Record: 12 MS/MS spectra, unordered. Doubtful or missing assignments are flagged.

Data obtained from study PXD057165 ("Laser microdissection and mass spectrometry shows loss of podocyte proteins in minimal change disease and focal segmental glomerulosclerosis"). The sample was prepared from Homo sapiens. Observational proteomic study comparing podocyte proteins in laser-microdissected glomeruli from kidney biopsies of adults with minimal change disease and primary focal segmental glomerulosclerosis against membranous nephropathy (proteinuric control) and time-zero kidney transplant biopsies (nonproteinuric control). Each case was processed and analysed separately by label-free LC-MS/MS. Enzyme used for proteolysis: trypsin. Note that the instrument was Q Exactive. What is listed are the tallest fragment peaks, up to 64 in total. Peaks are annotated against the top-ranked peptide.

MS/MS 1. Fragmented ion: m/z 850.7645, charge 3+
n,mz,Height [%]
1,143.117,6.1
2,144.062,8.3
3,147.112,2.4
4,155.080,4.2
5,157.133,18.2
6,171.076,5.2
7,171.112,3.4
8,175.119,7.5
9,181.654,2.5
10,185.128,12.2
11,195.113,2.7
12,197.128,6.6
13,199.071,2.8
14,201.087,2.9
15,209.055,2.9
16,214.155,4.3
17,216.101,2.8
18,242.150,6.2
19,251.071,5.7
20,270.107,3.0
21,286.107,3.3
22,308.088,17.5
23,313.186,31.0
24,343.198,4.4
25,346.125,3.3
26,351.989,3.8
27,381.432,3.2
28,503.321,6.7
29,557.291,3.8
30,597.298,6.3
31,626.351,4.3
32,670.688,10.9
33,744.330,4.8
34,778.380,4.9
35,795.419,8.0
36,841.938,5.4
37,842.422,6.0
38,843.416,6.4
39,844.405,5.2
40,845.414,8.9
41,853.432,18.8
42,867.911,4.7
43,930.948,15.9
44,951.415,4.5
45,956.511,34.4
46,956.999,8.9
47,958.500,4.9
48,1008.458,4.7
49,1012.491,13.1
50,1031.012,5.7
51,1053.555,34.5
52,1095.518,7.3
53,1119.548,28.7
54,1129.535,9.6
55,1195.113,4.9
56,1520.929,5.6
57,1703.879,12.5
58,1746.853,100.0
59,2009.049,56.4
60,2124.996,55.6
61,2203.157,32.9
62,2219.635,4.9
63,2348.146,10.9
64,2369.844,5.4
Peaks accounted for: no ion series assigned
Possible identities: unidentified

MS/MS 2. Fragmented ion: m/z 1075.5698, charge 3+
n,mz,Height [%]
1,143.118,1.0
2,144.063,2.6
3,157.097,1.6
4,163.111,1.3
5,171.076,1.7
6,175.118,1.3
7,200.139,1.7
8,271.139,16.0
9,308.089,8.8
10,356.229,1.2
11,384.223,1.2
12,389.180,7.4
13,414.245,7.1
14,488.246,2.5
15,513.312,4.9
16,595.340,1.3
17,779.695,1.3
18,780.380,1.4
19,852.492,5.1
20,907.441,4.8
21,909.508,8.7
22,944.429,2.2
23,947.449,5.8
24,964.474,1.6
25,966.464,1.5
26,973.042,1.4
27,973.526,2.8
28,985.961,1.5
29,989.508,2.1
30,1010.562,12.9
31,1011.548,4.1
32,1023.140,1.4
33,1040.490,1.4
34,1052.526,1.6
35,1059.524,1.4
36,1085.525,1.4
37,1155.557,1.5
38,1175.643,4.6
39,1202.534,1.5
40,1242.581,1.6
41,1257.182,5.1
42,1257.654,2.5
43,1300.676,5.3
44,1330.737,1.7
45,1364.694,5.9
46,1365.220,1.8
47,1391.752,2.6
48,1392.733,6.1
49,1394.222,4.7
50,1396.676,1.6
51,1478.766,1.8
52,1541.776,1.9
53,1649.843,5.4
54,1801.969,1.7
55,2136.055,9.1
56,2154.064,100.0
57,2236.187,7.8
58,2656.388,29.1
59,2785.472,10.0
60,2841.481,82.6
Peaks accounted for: y1 = 175.118, y4 = 414.245, y5 = 513.312, y8 = 852.492, y9 = 909.508, y10 = 1010.562, y14 = 1391.752, y18 = 1801.969, y21 = 2236.187, y25 = 2656.388, y27^2+ = 1392.733, y28 = 2841.481, b2 = 157.097, b3 = 271.139, b4 = 384.223, b11 = 989.508, a4 = 356.229
Possible identities:
* GVNIGGAGSYIYEK[Methyl]PLAEGPQVTGPIEVPAAR	30%
* GVNIGGAGSYIYE[Methyl]KPLAEGPQVTGPIEVPAAR	10%
* none of these	60%

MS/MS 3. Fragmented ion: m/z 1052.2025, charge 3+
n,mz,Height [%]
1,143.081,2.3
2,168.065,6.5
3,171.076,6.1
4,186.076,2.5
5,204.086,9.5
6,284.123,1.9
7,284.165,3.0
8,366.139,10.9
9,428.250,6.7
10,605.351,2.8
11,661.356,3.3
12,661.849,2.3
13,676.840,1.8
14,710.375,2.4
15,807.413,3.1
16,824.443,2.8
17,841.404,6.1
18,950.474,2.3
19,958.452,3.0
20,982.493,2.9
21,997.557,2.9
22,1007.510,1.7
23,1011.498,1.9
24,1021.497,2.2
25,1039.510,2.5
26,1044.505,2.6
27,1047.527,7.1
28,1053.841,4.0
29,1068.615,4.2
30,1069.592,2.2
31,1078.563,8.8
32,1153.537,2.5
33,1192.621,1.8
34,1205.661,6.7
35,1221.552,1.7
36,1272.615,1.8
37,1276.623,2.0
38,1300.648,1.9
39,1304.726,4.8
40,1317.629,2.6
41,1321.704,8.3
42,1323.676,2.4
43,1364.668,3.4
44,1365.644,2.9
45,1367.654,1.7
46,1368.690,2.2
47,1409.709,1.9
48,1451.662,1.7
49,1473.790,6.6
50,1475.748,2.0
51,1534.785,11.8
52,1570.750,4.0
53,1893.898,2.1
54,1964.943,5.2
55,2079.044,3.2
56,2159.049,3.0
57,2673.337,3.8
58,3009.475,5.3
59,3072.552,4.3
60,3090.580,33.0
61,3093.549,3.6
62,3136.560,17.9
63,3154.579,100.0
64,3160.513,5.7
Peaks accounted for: y5 = 605.351, y7 = 807.413, y10 = 1078.563, y14 = 1473.790, b4 = 428.250, b10 = 997.557, b11 = 1068.615, b12 = 1205.661, b13 = 1304.726, b14^2+ = 710.375, b15 = 1534.785, b16^2+ = 841.404, b19^2+ = 982.493, b26-NH3^2+ = 1323.676, prec = 3154.579
Possible identities:
* K[Methyl]VADALTNAVAHVDDM[Oxidation]PNALSALSDLHAHK	30%
* KVAD[Methyl]ALTNAVAHVDDM[Oxidation]PNALSALSDLHAHK	10%
* none of these	60%

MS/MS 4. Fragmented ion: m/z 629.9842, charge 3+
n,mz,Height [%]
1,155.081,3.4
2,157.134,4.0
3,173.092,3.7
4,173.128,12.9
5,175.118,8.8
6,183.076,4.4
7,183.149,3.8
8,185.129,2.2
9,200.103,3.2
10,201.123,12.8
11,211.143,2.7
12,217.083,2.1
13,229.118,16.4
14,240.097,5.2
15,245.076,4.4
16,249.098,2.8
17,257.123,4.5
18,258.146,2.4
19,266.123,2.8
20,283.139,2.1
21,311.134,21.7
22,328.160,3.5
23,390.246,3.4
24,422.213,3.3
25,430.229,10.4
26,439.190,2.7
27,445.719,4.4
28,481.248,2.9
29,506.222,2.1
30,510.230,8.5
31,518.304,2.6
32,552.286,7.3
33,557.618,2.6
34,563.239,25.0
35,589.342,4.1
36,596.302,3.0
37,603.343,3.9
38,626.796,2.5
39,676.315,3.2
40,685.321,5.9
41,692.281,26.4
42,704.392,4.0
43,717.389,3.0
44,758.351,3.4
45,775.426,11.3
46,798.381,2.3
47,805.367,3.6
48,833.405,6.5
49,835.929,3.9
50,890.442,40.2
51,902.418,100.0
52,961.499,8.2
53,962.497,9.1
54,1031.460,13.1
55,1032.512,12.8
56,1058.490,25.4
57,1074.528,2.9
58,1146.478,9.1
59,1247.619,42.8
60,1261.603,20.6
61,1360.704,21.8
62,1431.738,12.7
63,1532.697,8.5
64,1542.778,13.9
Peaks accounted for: y5 = 603.343, y6 = 704.392, y7 = 775.426, y9 = 961.499, y9^2+ = 481.248, y11^2+ = 552.286, y13 = 1247.619, y14 = 1360.704, y15 = 1431.738, y16-NH3 = 1542.778, b2-H2O = 183.076, b3-H2O = 311.134, b4-H2O = 439.190, b5-H2O = 510.230, a2 = 173.092, int. LGS = 258.146, int. AQQ = 328.160, y9 13C = 962.497
Possible identities:
* EAQQALGSAAADATEAK[Methyl]NK	45%
* EAQQALGSAAADATEAKNK[Methyl]	20%
* EAQQALGSAAADATE[Methyl]AKNK	15%
* none of these	20%
Protein's organism: Homo sapiens

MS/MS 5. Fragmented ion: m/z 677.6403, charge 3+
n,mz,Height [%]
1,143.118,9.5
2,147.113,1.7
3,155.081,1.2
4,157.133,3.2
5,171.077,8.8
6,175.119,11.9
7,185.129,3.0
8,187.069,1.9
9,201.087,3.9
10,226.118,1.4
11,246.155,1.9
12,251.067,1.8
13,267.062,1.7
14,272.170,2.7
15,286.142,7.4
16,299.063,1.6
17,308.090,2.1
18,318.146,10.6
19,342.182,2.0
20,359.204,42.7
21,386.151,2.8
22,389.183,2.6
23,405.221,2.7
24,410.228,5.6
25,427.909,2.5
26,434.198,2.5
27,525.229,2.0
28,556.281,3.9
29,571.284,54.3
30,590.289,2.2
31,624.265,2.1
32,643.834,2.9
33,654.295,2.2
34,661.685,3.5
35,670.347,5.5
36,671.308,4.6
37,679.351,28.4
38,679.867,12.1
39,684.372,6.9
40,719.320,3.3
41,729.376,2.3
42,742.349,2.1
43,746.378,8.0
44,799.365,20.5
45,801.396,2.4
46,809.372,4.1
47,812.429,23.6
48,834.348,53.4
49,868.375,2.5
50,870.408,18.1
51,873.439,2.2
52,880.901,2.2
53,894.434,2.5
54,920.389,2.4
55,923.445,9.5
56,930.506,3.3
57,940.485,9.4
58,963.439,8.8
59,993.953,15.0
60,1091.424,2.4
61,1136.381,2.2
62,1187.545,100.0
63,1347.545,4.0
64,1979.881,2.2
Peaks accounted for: y1 = 175.119, y3 = 359.204, y5 = 571.284, y5^2+ = 286.142, y6 = 684.372, y8 = 812.429, y9 = 940.485, b6 = 719.320, b7 = 834.348, b9 = 1091.424, b12 = 1347.545, y3-NH3 = 342.182, y11-H2O^2+ = 590.289, b17-NH3^2+ = 920.389, int. GP = 155.081, int. AL-CO = 157.133, int. AL = 185.129, int. PC[Carbamidomethyl]Q = 386.151
Possible identities:
* K[Methyl]FDGPC[Carbamidomethyl]DPC[Carbamidomethyl]QGALPDPSR	90%
Modifications: methylation on K1, carbamidomethylation on C6 and carbamidomethylation on C9 | Precursor error: +0.2 ppm | Protein's organism: Homo sapiens

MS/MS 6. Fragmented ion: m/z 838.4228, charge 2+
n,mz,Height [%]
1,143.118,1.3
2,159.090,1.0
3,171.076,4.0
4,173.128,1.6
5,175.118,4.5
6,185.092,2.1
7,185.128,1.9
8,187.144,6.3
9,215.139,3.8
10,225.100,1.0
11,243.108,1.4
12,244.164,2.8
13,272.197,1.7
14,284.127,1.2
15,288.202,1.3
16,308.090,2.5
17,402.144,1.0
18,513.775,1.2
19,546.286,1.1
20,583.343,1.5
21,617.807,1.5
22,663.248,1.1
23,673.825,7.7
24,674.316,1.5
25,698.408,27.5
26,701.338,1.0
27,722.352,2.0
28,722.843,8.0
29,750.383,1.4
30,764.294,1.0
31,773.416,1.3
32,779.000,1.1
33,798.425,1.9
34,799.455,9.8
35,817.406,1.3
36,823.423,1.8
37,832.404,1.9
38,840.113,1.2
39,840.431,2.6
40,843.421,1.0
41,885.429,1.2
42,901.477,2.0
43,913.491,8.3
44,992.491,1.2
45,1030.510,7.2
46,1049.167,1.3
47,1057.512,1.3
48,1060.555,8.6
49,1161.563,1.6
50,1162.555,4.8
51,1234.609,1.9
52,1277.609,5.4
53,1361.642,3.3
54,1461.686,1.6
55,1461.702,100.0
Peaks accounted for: y2 = 272.197, y6 = 698.408, y7 = 799.455, y8 = 913.491, y11 = 1277.609, y13 = 1461.702, b2 = 215.139, y5-H2O = 583.343, y12-H2O^2+ = 673.825, y12-NH3^2+ = 674.316, y13-H2O^2+ = 722.352, y13-NH3^2+ = 722.843, a2 = 187.144, int. PS = 185.092, int. PSGC[Carbamidomethyl] = 402.144
Possible identities:
* TLPSGC[Carbamidomethyl]FNTPSIEK[Dimethyl]P	85%
* none of these	15%
Modifications: carbamidomethylation on C6 and dimethylation on K14 | Precursor error: +1.4 ppm | Protein's organism: Homo sapiens

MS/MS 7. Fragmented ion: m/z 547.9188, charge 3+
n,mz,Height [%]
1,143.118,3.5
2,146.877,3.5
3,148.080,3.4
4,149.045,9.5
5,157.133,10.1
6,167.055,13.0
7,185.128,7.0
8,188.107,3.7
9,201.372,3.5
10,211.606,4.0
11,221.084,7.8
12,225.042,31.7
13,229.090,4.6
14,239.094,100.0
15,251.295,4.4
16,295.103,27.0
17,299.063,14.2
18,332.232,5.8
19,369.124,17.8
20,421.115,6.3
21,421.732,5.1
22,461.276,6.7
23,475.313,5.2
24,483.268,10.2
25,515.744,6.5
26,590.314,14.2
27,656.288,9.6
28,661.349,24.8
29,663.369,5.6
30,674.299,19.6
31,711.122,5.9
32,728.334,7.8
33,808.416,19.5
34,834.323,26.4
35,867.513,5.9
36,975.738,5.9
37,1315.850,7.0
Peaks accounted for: no ion series assigned
Possible identities: no confident match

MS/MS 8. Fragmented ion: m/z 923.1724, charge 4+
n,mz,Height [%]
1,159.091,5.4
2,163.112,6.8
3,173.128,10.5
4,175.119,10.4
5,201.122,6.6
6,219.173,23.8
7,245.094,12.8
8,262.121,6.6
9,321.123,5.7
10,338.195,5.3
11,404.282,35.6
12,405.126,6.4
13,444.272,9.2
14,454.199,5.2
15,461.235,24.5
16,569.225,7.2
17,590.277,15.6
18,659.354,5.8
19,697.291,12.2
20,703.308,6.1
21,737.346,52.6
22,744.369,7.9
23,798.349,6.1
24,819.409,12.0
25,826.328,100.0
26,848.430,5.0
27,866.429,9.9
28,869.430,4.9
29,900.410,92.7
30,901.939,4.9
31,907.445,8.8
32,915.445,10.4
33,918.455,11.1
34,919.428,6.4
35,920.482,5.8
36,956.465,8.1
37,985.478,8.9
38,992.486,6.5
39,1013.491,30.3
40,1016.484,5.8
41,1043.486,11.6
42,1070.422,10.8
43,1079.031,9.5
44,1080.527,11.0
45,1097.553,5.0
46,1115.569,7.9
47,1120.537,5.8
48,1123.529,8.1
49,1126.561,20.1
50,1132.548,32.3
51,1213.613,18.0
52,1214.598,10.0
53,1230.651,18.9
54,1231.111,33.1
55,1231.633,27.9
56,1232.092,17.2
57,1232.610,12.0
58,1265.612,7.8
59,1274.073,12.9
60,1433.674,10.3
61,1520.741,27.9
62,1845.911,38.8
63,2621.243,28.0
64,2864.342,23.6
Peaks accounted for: y4 = 461.235, y5 = 590.277, y6 = 737.346, y7 = 900.410, y8 = 1013.491, y9 = 1126.561, y10 = 1213.613, y12 = 1433.674, y13 = 1520.741, y19^2+ = 1132.548, y24 = 2864.342, b4 = 454.199, b5 = 569.225, b6 = 697.291, b7 = 826.328, b9 = 1070.422, y15-NH3^2+ = 901.939, y19-H2O^2+ = 1123.529, int. SL-CO = 173.128, int. SL = 201.122, int. PM[Oxidation] = 245.094, int. PM[Oxidation]C[Carbamidomethyl] = 405.126, immonium W = 159.091
Possible identities:
* HSQTDQEPM[Oxidation]C[Carbamidomethyl]PVGMNK[Methyl]LWSGYSLLYFEGQEK	50%
* HSQTDQEP[Oxidation]MC[Carbamidomethyl]PVGMNK[Methyl]LWSGYSLLYFEGQEK	30%
* none of these	20%

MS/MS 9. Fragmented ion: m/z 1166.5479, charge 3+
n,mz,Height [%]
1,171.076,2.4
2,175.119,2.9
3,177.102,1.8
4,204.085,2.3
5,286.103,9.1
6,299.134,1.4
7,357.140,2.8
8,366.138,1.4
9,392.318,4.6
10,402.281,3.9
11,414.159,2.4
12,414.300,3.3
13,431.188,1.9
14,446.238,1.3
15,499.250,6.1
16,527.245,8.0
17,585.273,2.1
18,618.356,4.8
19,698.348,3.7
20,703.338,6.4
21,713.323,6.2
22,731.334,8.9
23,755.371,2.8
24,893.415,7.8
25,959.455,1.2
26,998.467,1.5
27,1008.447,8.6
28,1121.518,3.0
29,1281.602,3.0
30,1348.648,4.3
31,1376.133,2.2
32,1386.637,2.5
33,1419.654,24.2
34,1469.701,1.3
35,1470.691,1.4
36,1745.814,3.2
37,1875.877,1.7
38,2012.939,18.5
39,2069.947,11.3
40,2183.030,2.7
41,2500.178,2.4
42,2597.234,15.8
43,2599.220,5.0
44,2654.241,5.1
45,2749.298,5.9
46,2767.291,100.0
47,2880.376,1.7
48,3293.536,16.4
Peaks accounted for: y1 = 175.119, y3 = 402.281, y5 = 618.356, y7 = 893.415, y8 = 1008.447, y9 = 1121.518, y12 = 1419.654, y16 = 1745.814, y19 = 2012.939, y20 = 2069.947, y21 = 2183.030, y24 = 2500.178, y25 = 2597.234, y26 = 2654.241, y27 = 2767.291, y28 = 2880.376, y33 = 3293.536, b8 = 731.334, b11 = 998.467, y27-H2O = 2749.298, b8-H2O = 713.323, a2 = 177.102, a8 = 703.338, int. P[Oxidation]G = 171.076, int. P[Oxidation]GD = 286.103, int. P[Oxidation]GQ = 299.134, int. P[Oxidation]GDA = 357.140, int. P[Oxidation]GDAG = 414.159, int. P[Oxidation]GQID = 527.245
Possible identities:
* GFP[Oxidation]GDAGLP[Oxidation]GPP[Oxidation]GFLGPP[Oxidation]GPAGTP[Oxidation]GQIDC[Carbamidomethyl]DTDVKR	60%
* none of these	40%

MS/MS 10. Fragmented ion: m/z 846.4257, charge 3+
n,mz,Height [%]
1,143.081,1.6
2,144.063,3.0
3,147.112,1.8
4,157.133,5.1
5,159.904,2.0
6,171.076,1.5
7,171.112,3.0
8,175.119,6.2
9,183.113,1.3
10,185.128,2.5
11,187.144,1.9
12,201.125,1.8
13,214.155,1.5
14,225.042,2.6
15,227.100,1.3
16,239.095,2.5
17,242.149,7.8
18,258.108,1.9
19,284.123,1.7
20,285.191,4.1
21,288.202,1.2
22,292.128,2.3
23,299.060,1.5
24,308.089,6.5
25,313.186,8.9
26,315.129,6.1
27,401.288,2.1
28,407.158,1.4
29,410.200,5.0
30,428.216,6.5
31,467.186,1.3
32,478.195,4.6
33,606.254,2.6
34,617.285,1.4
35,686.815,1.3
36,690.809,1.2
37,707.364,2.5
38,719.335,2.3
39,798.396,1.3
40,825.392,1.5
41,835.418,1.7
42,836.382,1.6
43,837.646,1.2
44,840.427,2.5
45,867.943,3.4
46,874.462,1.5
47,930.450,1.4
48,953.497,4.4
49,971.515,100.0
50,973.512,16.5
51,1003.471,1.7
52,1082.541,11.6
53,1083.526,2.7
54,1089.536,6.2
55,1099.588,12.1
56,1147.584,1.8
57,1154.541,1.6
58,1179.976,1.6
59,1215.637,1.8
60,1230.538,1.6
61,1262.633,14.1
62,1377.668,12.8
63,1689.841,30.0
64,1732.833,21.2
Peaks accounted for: no ion series assigned
Possible identities: not identified

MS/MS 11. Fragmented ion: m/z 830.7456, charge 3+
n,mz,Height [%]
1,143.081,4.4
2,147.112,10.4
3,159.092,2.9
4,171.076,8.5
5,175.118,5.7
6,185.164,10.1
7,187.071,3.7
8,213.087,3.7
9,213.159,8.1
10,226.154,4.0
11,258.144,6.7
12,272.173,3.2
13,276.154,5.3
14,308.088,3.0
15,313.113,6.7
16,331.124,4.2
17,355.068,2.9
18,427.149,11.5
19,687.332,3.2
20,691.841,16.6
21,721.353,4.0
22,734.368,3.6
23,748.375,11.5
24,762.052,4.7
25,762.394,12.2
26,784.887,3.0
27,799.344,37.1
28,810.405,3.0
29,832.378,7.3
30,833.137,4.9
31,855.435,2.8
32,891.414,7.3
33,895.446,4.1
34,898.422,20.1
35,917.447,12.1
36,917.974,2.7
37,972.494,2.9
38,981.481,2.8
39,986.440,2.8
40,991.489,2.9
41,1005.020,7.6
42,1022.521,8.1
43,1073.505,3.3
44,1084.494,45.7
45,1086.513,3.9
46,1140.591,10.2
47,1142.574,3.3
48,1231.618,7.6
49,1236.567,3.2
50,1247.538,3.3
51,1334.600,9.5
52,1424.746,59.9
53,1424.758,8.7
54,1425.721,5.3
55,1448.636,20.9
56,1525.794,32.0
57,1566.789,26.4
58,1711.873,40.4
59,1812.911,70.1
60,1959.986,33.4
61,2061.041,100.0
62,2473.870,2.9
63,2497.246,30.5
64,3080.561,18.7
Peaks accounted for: y1 = 175.118, y14 = 1424.746, y15 = 1525.794, y16 = 1711.873, y17 = 1812.911, y18 = 1959.986, y19 = 2061.041, b2 = 187.071, b4 = 331.124, b4-H2O = 313.113, int. GVT = 258.144, immonium W = 159.092
Possible identities:
* DASGVTFTWTPSSGK[Methyl]SAVQGPPE[Methyl]R	30%
* none of these	70%

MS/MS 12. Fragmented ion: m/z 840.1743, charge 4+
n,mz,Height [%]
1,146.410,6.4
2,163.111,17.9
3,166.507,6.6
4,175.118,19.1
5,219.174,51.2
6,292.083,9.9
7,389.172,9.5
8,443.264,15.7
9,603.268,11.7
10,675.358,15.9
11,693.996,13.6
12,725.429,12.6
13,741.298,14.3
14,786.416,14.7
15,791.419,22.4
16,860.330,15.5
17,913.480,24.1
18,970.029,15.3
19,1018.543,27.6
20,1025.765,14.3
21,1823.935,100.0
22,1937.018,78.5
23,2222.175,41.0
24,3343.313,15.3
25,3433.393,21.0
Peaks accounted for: y1 = 175.118, y13^2+ = 791.419, y15 = 1823.935, y16 = 1937.018, y17^2+ = 1018.543, y19 = 2222.175, b7 = 860.330
Possible identities:
* RMPC[Carbamidomethyl]AEDYLSVVLNQLC[Carbamidomethyl]VLHE[Methyl]K[Methyl]TPVSDR	15%
* RMPC[Carbamidomethyl]AEDYLSVVLNQLC[Carbamidomethyl]VLHEK[Methyl]TPVSD[Methyl]R	15%
* RMPC[Carbamidomethyl]AEDYLSVVLNQLC[Carbamidomethyl]VLHE[Methyl]KTPVSD[Methyl]R	5%
* none of these	65%